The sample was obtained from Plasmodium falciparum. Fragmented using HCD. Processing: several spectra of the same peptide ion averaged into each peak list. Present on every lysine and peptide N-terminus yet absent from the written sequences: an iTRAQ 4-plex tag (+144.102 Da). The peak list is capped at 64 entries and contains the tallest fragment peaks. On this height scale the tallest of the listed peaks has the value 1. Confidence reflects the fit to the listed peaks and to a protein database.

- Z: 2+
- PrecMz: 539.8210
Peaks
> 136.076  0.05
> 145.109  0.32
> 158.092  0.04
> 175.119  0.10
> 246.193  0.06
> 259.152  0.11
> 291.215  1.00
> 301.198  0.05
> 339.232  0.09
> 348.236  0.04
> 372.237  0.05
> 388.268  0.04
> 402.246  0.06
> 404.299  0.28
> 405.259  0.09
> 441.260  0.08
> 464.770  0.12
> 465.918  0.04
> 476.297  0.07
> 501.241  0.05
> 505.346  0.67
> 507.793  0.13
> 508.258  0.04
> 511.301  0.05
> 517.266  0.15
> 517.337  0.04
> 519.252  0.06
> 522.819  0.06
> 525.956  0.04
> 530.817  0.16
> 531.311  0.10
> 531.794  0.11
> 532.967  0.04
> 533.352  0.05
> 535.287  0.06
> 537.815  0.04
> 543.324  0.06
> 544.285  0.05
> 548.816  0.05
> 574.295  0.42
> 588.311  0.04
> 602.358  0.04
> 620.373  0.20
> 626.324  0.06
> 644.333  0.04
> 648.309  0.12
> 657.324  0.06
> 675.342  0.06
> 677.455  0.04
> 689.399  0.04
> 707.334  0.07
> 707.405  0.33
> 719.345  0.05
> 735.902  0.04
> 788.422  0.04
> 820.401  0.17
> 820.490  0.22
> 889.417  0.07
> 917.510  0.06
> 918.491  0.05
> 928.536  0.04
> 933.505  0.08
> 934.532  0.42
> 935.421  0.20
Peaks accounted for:
- y1, 291.215
- y2, 404.299
- y3, 505.346
- y4, 620.373
- y5, 707.405
- y6, 820.490
- b1, 259.152
- b2, 372.237
- b4, 574.295
- b5, 675.342
- b6, 788.422
- y4-H2O, 602.358
- y5-H2O, 689.399
- b3-H2O, 441.260
- parent-H2O++, 530.817
- parent-NH3++, 531.311
- whole tag, 145.109
Hits: {"NLSDTIK": "99%"}
PTMs: only the fixed ones
Elemental formula: C41[13C]6H83N11[15N]2O15
Explained intensity: 53%
Backbone bonds with an ion: 6 of 6
Protein match: GMP synthase [glutamine-hydrolyzing] (GMPS, Q8IJR9)
Stretches of unproven order: none